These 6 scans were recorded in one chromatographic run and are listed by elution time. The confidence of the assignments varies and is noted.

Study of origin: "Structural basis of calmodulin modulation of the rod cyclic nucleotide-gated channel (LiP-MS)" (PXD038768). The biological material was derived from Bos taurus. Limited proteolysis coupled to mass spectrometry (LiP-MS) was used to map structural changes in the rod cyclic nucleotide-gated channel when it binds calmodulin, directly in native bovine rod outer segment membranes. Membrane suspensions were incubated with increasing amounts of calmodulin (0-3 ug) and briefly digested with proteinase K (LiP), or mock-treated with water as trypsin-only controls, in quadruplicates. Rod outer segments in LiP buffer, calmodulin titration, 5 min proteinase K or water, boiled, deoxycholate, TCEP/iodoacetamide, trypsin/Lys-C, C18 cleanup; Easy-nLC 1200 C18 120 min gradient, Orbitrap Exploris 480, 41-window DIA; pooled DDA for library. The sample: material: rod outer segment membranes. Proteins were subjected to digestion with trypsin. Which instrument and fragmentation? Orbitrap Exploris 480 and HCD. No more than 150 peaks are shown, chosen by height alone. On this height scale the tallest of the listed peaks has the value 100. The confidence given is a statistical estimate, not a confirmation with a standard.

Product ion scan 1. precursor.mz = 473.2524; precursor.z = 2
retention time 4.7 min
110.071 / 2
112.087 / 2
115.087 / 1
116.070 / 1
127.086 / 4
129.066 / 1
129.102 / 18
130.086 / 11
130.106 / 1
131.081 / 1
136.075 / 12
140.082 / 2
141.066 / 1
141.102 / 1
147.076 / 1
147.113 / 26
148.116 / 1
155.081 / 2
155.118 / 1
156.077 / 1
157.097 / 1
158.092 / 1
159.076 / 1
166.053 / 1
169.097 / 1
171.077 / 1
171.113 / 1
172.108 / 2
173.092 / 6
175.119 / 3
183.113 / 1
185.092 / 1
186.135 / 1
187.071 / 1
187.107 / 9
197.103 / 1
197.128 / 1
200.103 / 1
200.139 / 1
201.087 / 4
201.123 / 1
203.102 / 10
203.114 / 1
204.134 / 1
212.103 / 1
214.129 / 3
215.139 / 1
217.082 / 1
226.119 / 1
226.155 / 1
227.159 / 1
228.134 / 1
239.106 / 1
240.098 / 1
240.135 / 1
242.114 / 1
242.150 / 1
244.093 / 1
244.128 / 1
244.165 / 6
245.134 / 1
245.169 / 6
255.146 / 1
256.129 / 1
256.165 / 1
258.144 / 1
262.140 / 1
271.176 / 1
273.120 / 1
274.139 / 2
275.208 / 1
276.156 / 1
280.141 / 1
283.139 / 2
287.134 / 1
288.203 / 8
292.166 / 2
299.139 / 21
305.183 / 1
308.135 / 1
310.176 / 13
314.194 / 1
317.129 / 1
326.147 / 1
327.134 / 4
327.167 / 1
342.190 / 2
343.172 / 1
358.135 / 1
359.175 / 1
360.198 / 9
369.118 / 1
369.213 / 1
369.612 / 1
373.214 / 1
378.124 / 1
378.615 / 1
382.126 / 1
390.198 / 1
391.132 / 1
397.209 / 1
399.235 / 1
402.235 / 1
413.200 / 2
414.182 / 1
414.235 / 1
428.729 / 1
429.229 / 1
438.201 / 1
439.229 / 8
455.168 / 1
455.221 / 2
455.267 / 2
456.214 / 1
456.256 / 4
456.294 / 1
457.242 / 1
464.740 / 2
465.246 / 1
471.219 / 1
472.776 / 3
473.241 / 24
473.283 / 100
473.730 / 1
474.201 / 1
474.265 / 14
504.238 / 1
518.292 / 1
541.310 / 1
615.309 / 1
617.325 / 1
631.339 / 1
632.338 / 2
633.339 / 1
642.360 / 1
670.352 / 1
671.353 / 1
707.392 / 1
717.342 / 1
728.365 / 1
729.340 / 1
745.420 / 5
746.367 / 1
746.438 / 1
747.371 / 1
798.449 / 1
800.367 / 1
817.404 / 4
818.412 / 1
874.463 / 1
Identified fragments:
y1 +K	147.11
y2 +K	275.21
y4 +NE	518.29
y5 +N	632.34
y6 +L	745.42
y6^2+	373.21
y7 +E	874.46
b2 +AE	201.09
y1-18	129.10
y1-17	130.09
y5-17	615.31
y7-18^2+	428.73
a2	173.09
parent-17^2+	464.74
internal-NNE	358.14
internal-ELNN	471.22
y1-18 isotope	130.11
y1 isotope	148.12
y7-18^2+ isotope	429.23
parent-17^2+ isotope	465.25
y5 isotope	633.34
Assignment: AELNNEKK
ID confidence: 85%
Next best: another sequence or form, 15%
Modifications: none; Formula: C39H68N12O15

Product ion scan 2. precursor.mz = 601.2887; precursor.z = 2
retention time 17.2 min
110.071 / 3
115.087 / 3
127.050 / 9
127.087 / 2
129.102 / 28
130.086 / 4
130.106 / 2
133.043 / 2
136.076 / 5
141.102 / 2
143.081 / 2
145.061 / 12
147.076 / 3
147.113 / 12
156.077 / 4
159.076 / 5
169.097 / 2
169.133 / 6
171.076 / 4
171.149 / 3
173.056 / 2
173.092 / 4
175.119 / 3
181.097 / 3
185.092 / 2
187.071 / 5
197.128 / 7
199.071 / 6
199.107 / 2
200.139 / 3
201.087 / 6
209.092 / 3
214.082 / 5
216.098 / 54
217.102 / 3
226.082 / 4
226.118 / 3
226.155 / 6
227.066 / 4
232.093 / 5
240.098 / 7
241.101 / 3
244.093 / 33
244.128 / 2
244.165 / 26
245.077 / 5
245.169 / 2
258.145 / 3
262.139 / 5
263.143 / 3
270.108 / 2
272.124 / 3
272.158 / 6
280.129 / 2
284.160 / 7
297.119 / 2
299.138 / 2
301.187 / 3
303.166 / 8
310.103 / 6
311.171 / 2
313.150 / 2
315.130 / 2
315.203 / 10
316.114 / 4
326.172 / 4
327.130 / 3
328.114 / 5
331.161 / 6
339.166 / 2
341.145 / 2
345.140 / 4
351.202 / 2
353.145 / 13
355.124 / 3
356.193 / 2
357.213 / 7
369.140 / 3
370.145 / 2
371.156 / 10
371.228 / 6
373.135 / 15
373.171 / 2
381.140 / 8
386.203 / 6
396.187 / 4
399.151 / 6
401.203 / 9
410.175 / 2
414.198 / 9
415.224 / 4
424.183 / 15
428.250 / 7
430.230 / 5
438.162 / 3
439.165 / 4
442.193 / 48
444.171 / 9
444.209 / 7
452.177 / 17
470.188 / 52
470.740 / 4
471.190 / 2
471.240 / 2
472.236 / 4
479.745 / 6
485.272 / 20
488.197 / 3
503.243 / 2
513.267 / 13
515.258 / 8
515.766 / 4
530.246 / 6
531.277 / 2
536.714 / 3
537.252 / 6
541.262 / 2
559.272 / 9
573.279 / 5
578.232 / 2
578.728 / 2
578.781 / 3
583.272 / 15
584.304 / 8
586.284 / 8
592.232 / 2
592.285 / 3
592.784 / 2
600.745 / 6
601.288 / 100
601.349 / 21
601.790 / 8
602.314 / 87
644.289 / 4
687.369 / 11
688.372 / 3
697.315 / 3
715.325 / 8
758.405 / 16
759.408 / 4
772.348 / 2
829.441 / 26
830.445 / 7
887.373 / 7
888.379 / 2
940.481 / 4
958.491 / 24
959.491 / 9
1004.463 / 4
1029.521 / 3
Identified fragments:
y1 +K	147.11
y2 +P	244.17
y3 +A	315.20
y4 +D	430.23
y5 +E	559.27
y6 +K	687.37
y7 +A	758.41
y8 +A	829.44
y8^2+	415.22
y9 +E	958.49
y9^2+	479.75
y10 +A	1029.52
b1 +[Carbamidomethyl]-D	173.06
b2 +A	244.09
b3 +E	373.14
b4 +A	444.17
b7 +AKE	772.35
b8 +D	887.37
y1-18	129.10
y1-17	130.09
y2-18	226.16
y5-18	541.26
y9-18	940.48
y9-18^2+	470.74
b2-18	226.08
b3-18	355.12
b6-18^2+	313.15
a1	145.06
a2	216.10
a3	345.14
parent-18^2+	592.29
parent^2+	601.29
internal-AEA	272.12
internal-EDA	316.11
internal-KED	373.17
internal-AKED	444.21
y1-18 isotope	130.11
a2 isotope	217.10
y2 isotope	245.17
y9-18^2+ isotope	471.24
parent-18^2+ isotope	592.78
parent^2+ isotope	601.79
y6 isotope	688.37
y7 isotope	759.41
y8 isotope	830.45
b8 isotope	888.38
y9 isotope	959.49
Assignment: [Carbamidomethyl]-DAEAAKEDAPK
ID confidence: 60%
Next best: D[Carbamidomethyl]AEAAKEDAPK, 30%
Too few site-determining ions to place the modification firmly.
Species: Bos taurus

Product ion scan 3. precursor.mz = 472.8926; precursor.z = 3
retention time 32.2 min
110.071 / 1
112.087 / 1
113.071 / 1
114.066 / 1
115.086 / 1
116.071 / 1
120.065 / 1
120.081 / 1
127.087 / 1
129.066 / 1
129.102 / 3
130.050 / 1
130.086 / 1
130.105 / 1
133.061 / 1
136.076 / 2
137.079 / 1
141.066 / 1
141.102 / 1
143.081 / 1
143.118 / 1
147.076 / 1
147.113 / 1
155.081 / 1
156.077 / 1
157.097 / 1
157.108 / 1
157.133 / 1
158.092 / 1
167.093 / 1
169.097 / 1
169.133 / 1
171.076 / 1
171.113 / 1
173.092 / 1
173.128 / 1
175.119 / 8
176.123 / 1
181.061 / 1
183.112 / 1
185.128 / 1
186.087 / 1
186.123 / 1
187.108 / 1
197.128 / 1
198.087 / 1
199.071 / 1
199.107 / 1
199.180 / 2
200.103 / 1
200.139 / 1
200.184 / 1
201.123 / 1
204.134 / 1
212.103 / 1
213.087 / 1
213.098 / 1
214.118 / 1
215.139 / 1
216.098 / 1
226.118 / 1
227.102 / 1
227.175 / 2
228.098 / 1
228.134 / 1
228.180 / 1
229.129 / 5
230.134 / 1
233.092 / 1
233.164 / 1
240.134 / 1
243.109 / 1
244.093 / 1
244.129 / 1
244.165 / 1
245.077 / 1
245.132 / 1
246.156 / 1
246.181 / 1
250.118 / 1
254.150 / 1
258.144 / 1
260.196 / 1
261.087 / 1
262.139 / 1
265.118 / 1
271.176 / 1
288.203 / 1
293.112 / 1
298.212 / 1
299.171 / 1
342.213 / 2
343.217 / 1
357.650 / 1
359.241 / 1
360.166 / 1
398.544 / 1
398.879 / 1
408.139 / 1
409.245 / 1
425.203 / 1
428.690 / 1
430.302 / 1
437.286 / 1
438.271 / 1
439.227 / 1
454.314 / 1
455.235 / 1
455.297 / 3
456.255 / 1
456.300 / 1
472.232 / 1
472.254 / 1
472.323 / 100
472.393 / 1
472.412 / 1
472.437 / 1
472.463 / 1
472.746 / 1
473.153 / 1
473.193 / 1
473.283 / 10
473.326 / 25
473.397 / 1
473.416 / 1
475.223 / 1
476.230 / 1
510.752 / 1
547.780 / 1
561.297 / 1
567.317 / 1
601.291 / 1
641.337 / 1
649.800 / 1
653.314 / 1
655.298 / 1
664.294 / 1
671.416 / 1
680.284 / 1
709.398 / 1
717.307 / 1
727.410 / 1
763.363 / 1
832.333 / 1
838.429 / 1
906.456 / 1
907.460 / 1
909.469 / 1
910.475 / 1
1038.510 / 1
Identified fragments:
y1 +K	147.11
y2 +V	246.18
y3 +Y	409.25
y5 +ED	653.31
y7 +GK	838.43
y8 +A	909.47
y8^2+	455.24
y9 +E	1038.51
y10^2+ +Y	601.29
b2 +TN	216.10
y1-18	129.10
y1-17	130.09
y9-18^2+	510.75
y11-17^2+	649.80
b2-18	198.09
b2-17	199.07
Imm-Y	136.08
y1-18 isotope	130.11
Imm-Y isotope	137.08
y8 isotope	910.48
Assignment: TNYEAGKEDYVK
ID confidence: 90%
Modifications: none; Formula: C62H93N15O23

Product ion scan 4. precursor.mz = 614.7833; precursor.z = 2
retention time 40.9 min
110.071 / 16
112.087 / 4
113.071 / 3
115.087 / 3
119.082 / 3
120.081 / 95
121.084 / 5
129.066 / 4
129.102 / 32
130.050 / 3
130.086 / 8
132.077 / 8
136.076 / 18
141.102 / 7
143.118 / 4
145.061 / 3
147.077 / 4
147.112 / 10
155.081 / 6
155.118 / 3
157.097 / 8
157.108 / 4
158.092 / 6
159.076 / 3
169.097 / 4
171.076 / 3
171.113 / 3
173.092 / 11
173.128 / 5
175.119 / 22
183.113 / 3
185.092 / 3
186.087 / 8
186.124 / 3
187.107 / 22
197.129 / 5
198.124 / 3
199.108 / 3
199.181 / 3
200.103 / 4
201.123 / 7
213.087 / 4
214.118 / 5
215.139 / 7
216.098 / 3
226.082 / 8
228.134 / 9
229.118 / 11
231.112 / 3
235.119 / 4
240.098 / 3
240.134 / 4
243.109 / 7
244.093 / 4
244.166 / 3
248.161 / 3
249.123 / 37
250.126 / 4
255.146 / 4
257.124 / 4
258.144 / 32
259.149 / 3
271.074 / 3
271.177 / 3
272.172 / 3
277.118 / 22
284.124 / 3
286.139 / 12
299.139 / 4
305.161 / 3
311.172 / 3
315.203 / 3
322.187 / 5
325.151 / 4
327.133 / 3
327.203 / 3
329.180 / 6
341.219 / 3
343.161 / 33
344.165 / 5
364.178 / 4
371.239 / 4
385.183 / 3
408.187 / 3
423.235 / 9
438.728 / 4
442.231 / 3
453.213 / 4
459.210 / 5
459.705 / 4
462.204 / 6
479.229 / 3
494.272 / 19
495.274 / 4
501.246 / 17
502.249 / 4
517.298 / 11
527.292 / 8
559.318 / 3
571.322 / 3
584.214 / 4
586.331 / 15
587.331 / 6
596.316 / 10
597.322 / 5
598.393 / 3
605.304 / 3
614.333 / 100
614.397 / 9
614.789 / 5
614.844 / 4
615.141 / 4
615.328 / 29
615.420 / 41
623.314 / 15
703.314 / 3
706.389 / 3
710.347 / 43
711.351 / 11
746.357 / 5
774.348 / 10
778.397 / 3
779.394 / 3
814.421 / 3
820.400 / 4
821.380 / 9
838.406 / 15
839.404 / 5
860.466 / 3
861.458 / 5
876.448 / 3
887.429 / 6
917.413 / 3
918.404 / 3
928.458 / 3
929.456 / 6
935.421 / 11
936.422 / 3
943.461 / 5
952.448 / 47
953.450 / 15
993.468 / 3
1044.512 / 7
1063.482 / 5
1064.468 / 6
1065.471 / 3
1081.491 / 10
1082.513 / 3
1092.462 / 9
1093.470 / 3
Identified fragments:
y1 +R	175.12
y2 +F	322.19
y3 +T	423.24
y4 +A	494.27
y5 +E	623.31
y6 +S	710.35
y7 +Q	838.41
y8 +N	952.45
y9 +E	1081.49
b2 +FE	277.12
y1-18	157.11
y1-17	158.09
y2-17	305.16
y5-18	605.30
y7-18	820.40
y7-17	821.38
y8-17	935.42
y9-18	1063.48
y9-17	1064.47
a2	249.12
internal-AT-18	155.08
internal-AT	173.09
internal-QS	216.10
internal-EN-18	226.08
internal-NQ	243.11
internal-EN	244.09
Imm-R-17	112.09
Imm-F	120.08
Imm-F isotope	121.08
a2 isotope	250.13
y4 isotope	495.27
y6 isotope	711.35
y7 isotope	839.40
y8-17 isotope	936.42
y8 isotope	953.45
y9-17 isotope	1065.47
Assignment: FENQSEATFR
ID confidence: 99%
Modifications: none; Formula: C53H77N15O19; Species: Bos taurus

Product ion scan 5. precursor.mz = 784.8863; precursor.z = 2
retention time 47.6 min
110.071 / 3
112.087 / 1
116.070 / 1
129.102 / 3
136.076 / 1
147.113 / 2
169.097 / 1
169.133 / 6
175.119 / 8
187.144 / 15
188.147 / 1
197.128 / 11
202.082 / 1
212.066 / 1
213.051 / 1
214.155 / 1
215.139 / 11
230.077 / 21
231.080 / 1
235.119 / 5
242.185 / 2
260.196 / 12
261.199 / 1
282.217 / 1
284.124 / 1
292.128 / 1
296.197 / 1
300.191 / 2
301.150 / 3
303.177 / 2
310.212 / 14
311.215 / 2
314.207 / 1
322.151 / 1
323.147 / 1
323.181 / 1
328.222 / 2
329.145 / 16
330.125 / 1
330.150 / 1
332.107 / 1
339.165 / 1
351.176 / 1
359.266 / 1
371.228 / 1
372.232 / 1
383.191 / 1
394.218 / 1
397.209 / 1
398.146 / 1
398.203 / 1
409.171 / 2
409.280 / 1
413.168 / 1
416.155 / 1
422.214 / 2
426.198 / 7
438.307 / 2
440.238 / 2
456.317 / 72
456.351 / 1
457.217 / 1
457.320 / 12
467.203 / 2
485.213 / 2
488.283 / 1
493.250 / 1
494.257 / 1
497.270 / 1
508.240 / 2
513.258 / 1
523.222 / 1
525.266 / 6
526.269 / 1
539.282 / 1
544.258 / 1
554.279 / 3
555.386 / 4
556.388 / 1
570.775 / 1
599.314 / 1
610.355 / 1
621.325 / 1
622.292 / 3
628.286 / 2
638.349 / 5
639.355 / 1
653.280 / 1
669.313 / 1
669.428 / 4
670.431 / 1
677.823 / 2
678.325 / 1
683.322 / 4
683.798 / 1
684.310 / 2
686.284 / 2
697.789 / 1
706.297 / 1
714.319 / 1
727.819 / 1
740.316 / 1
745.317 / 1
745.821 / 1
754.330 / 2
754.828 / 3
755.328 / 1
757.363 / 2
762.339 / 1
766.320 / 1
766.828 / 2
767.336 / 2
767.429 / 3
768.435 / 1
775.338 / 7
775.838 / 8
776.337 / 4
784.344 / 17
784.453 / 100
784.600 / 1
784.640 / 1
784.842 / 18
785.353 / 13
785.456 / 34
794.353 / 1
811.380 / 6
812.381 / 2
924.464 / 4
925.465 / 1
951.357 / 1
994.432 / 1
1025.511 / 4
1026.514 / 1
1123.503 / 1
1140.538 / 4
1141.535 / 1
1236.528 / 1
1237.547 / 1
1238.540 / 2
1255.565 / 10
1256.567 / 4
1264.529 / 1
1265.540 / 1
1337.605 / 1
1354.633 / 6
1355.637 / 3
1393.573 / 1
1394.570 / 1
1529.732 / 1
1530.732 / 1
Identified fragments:
y1 +R	175.12
y2 +Q	303.18
y3 +H	440.24
y4 +N	554.28
y5 +E	683.32
y6 +Q	811.38
y7 +L	924.46
y8 +T	1025.51
y8^2+	513.26
y9 +D	1140.54
y9^2+	570.78
y10 +D	1255.57
y10^2+	628.29
y11 +V	1354.63
y11^2+	677.82
b2 +TL	215.14
b3 +V	314.21
b5 +DD	544.26
y6-17	794.35
y9-17	1123.50
y10-18	1237.55
y10-17	1238.54
y11-17	1337.61
y11-17^2+	669.31
b2-18	197.13
b3-18	296.20
a2	187.14
internal-DDT	332.11
Imm-H	110.07
Imm-R-17	112.09
a2 isotope	188.15
y11^2+ isotope	678.33
y6 isotope	812.38
y7 isotope	925.47
y8 isotope	1026.51
y9 isotope	1141.54
y10 isotope	1256.57
y11 isotope	1355.64
Assignment: TLVDDTLQENHQR
ID confidence: 99%
Modifications: none; Formula: C64H105N21O25; Species: Bos taurus

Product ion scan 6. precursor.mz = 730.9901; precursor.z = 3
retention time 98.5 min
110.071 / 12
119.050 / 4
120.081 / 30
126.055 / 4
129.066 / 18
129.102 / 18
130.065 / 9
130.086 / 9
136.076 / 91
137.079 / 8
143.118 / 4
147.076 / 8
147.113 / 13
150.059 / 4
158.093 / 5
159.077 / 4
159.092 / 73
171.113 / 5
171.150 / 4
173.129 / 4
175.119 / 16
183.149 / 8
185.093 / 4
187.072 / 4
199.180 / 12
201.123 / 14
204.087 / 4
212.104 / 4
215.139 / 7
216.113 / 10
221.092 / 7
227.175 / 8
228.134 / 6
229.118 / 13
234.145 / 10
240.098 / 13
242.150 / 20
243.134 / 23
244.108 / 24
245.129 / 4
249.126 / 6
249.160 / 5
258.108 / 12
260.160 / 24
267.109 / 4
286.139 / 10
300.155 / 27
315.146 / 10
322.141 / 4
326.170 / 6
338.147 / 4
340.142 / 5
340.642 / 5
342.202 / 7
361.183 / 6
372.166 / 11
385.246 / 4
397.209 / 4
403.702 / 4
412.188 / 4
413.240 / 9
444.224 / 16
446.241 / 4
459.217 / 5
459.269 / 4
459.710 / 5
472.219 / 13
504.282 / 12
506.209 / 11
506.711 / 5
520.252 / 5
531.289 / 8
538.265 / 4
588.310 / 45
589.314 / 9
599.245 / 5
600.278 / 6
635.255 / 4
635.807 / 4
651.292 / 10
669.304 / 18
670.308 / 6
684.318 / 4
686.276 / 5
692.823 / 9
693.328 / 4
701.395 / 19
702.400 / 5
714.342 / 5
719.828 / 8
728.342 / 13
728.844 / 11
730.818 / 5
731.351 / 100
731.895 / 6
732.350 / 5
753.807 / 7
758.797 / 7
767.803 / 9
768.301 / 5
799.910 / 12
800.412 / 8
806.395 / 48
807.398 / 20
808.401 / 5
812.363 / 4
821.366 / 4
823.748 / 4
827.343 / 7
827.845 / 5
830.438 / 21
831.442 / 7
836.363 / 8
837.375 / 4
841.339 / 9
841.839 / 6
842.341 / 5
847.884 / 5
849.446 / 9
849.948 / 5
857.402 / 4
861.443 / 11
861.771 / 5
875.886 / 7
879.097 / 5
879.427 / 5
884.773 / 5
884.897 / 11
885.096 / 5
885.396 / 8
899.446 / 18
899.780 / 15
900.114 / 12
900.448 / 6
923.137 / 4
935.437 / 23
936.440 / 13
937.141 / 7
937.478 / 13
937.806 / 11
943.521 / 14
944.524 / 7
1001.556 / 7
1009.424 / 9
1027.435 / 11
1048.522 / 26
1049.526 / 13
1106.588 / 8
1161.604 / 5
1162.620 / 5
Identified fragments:
y1 +K	147.11
y2 +S	234.15
y3 +Y	397.21
y14^2+	836.36
y15^2+ +P	884.90
b2 +YG	221.09
b3 +T	322.14
y1-18	129.10
y1-17	130.09
y15-18^2+	875.89
Imm-F	120.08
Imm-Y	136.08
Imm-Y isotope	137.08
y15^2+ isotope	885.40
Assignment: YGTTPPQLDADSSYFLYSK with a potassium ion in place of a proton (+37.956 Da) (unlocalised)
ID confidence: 40%
Next best: another sequence or form, 60%